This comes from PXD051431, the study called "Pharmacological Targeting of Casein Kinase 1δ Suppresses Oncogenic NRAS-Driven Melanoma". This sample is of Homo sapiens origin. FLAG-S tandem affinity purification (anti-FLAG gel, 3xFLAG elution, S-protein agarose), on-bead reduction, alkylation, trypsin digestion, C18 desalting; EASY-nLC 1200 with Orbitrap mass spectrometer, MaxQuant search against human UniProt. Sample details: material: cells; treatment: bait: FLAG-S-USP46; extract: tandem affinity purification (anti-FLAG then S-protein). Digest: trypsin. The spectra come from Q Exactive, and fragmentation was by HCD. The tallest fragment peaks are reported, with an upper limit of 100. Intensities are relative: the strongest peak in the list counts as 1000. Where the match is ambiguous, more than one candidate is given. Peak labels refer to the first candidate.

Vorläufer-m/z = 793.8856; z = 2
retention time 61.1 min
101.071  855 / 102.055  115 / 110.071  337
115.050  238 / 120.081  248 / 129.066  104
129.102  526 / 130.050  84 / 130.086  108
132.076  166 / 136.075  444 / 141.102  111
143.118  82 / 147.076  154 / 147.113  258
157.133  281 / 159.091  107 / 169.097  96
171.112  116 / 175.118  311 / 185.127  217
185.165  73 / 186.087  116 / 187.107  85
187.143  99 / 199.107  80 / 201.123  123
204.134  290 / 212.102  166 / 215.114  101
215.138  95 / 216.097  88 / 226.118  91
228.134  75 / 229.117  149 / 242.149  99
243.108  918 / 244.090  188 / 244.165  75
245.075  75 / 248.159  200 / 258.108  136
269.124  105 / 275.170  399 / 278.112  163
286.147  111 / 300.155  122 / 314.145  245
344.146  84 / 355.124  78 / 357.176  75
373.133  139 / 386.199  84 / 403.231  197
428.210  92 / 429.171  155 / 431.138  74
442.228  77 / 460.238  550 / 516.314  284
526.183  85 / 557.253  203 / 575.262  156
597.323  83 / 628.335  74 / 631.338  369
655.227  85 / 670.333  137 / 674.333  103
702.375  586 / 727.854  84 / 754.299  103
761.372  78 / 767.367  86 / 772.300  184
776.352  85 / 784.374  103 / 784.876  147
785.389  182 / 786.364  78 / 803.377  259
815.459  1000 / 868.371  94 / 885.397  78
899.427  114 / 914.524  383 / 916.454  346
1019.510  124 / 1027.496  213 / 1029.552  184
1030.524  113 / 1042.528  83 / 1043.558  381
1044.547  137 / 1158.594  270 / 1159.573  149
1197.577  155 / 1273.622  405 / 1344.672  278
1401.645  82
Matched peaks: 147.113 (y1), 204.134 (y2), 275.170 (y3), 403.231 (y4), 516.314 (y5), 631.338 (y6), 702.375 (y7), 815.459 (y8), 914.524 (y9), 1158.594 (y11), 1273.622 (y12), 115.050 (b2), 243.108 (b3), 314.145 (b4), 429.171 (b5), 772.300 (b8), 885.397 (b9), 129.102 (y1-H2O), 130.086 (y1-NH3), 187.107 (y2-NH3), 386.199 (y4-NH3), 727.854 (y14-H2O^2), 526.183 (b6-H2O), 655.227 (b7-H2O), 754.299 (b8-H2O), 868.371 (b9-NH3), 215.114 (a3), 286.147 (a4), 784.876 (p-H2O^2), 129.066 (AG internal), 157.133 (LA-CO internal), 185.127 (LA internal), 186.087 (GQ internal), 201.123 (EV-CO internal), 229.117 (EV internal), 242.149 (LQ internal), 245.075 (DE internal), 300.155 (LAD internal), 344.146 (DEV internal), 357.176 (DLQ internal), 428.210 (ADLQ internal), 431.138 (ADDE internal), 101.071 (Imm-Q), 102.055 (Imm-E)
Likeliest peptide: GGQADDEVLADLQAGK
Probability: 0.99
Modifications: none | Theoretical neutral mass: 1585.7584 Da | Error: -1.1 ppm | Cleavages seen: 13 of 15 | Source protein: Inactive tyrosine-protein kinase 7 (PTK7, Q13308) | Taxon: Homo sapiens | Precursor neutral mass: 1585.757 Da | Termini: one end was not made by the enzyme | Residues whose order the peaks leave open: D6-E7